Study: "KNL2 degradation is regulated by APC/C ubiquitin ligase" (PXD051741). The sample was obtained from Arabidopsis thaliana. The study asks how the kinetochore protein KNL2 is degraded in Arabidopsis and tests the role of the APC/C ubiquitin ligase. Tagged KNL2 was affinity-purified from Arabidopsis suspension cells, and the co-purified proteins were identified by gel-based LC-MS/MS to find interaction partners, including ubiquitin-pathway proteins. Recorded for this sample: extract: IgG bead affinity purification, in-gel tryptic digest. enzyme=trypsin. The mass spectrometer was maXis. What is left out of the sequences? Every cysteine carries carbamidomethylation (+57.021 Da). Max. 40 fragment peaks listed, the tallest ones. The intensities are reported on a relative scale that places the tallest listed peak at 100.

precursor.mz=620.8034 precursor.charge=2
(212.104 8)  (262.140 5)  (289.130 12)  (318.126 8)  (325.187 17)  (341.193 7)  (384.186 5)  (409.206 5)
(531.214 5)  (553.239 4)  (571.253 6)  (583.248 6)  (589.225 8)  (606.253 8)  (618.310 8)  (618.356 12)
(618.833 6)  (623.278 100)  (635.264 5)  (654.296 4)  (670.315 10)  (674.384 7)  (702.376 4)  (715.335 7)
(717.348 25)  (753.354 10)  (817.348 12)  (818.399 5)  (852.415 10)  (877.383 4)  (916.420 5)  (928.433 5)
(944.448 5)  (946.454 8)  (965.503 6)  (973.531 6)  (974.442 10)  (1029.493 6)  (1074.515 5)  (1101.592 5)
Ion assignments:
- b(2), 212.104
- b(3), 325.187
- y(3), 341.193
- y(5)-H2O, 553.239
- y(5), 571.253
- y(6), 670.315
- y(7)-CH4SO, 753.354
- y(7), 817.348
- y(8), 916.420
- y(9)-CH4SO, 965.503
- y(9), 1029.493
Shortlist:
1. PNLVM[+15.9949]VDDHGK (confidence 0.99)
PTMs: oxidation on M5 | Molecular formula: C52H85N15O18S | Share of listed intensity explained: 23% | Backbone bonds with an ion: 6 of 10 | Order not fixed by the main ion series: P1-N2, H9-K11